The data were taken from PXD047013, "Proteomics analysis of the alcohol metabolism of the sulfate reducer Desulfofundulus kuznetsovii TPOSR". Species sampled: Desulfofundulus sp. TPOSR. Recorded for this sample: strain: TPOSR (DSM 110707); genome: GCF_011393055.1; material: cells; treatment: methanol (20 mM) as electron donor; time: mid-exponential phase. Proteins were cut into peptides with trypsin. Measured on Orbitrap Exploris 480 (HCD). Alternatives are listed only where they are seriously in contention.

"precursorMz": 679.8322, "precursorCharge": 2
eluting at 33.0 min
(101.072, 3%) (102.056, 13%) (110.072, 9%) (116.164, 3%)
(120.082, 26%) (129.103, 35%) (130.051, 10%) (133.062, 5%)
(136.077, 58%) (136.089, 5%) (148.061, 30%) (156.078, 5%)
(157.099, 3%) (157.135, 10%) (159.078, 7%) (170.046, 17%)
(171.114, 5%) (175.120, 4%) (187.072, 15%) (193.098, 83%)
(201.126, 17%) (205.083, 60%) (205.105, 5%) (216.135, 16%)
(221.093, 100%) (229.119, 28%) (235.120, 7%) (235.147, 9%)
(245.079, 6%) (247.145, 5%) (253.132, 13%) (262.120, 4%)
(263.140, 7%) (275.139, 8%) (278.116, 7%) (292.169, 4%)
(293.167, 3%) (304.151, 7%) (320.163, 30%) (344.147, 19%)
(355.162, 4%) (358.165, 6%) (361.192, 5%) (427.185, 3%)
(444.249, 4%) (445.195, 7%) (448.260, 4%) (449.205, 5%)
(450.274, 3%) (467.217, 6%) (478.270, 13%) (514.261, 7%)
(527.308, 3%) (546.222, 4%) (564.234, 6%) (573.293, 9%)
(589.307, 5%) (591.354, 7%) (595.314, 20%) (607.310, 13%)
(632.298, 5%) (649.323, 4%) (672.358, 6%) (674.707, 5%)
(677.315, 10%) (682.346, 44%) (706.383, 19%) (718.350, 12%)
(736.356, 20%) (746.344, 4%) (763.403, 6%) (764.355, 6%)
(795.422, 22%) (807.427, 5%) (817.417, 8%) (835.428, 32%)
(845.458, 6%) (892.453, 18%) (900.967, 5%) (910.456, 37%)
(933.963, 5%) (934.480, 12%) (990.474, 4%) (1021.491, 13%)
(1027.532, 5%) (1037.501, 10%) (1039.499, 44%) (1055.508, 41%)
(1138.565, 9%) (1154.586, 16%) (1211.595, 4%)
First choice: GYVEDLSKYVGE
Confidence: 0.99
Other contenders: none close
PTMs: none | Chemical formula: C61H91N13O22 | Precursor error: +7.1 ppm | Share of listed intensity explained: 73% | Specificity: one end was not made by the enzyme | Order taken from the database: G1-Y2
What each peak is: 221.09 [b2], 193.10 [a2], 205.08 [y2], 136.08 [imm Y], 682.35 [y6], 1039.50 [y9], 1055.51 [b9], 910.46 [y8], 129.10 [internal VG-28], 320.16 [b3], 148.06 [y1], 229.12 [internal VE], 795.42 [y7], 595.31 [y5], 736.36 [a7], 344.15 [internal VED], 892.45 [b8], 201.13 [internal LS], 216.14 [internal SK], 1154.59 [b10], 187.07 [y2-18], 1021.49 [y9-18], 102.06 [imm E], 478.27 [internal SKYV], 677.32 [b6], 1037.50 [b9-18], 130.05 [y1-18], 1138.57 [y10], 235.15 [internal YV-28], 304.15 [y3], 263.14 [internal YV], 445.20 [internal EDLS], 764.36 [b7], 564.23 [b5], 467.22 [y4], 358.17 [internal EDL], 245.08 [internal ED], 449.21 [b4], 444.25 [internal DLSK], 649.32 [a6], 746.34 [b7-18], 546.22 [b5-18], 292.17 [a3], 1211.60 [b11], 448.26 [internal KYVG], 157.10 [internal VG]